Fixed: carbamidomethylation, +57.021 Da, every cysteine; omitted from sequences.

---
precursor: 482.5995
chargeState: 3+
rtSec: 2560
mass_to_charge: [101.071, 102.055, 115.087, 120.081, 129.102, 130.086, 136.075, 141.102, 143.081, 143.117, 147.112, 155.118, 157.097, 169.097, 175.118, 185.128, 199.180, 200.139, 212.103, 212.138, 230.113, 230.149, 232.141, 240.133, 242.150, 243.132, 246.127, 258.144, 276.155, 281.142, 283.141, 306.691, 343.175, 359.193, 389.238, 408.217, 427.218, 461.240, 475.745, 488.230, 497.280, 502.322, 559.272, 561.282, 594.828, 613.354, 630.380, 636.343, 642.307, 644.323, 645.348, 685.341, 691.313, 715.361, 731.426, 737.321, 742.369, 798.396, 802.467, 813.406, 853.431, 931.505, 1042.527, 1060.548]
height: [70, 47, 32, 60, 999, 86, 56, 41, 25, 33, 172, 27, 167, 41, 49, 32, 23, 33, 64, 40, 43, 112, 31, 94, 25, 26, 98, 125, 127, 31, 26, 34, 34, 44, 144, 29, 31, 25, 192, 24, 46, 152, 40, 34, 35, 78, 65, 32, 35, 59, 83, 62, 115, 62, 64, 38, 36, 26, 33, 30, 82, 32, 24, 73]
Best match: GVTKEEATQIIEK (confidence 99%)
Modified residues: none | Monoisotopic mass: 1444.7773 Da | Error: -0.5 ppm | Cleavages seen: 11 of 12 | Observed mass: 1444.777 Da
Marked peaks: imm Q = 101.071, imm E = 102.055, a2 = 129.102, y1-17 = 130.086, y1 = 147.112, b2 = 157.097, int(TQ-18) = 212.103, int(TQ) = 230.113, a3 = 230.149, b3-18 = 240.133, int(QI) = 242.150, int(IE) = 243.132, b3 = 258.144, y2 = 276.155, y5-18^2+ = 306.691, int(TKE) = 359.193, y3 = 389.238, int(TKEE) = 488.230, y4 = 502.322, y10^2+ = 594.828, y5-17 = 613.354, y5 = 630.380, y11-18^2+ = 636.343, b6 = 644.323, y11^2+ = 645.348, b7 = 715.361, y6 = 731.426, b8-18 = 798.396, y7 = 802.467, y8 = 931.505, y9 = 1060.548

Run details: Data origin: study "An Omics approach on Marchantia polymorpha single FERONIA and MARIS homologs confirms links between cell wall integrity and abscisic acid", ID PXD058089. Derived from Marchantia polymorpha. The sample: run type: fraction series; material: thallus with rhizoids; pooled conditions: Tak-1, Tak-2, Mpfer-1, Mpmri-1; extract: strong cation exchange fractionation; fraction: SCX fraction 7. Digestion protease: trypsin. Setup: Q Exactive Plus, HCD.